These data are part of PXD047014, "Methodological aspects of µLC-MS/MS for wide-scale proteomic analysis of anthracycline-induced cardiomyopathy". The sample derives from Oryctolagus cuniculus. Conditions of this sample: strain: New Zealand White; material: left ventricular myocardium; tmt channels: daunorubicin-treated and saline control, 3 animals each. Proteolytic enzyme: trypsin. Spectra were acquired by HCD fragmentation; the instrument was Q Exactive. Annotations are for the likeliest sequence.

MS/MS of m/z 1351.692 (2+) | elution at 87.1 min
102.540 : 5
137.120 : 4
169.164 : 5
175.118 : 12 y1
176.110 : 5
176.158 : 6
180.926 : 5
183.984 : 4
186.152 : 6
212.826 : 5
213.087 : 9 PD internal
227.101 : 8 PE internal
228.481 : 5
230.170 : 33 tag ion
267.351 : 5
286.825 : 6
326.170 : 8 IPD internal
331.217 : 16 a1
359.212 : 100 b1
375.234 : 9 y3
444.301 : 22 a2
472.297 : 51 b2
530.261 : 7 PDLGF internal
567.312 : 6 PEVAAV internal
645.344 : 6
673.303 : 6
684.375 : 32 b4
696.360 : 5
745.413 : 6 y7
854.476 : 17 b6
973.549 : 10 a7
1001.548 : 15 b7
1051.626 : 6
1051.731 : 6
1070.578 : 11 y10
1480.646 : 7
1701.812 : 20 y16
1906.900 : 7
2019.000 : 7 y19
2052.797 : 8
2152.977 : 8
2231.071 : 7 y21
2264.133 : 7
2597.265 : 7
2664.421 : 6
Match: (+229.16)-EIPDLGFPGC(+45.99)QLSPEVAAVELSR
Probability: 0.90
Chemical formula: C116[13C]4H193N28[15N]O37S2
Explained intensity: 74%
Bond coverage: 9 of 22
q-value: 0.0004
Source protein: Proline rich basic protein 1 (PROB1, G1SS20)
Location: 573-595
Species: Oryctolagus cuniculus
Order not shown by the fragments: P3-D4, L5-G6, P8-S13, P14-V16, A17-E20, L21-S22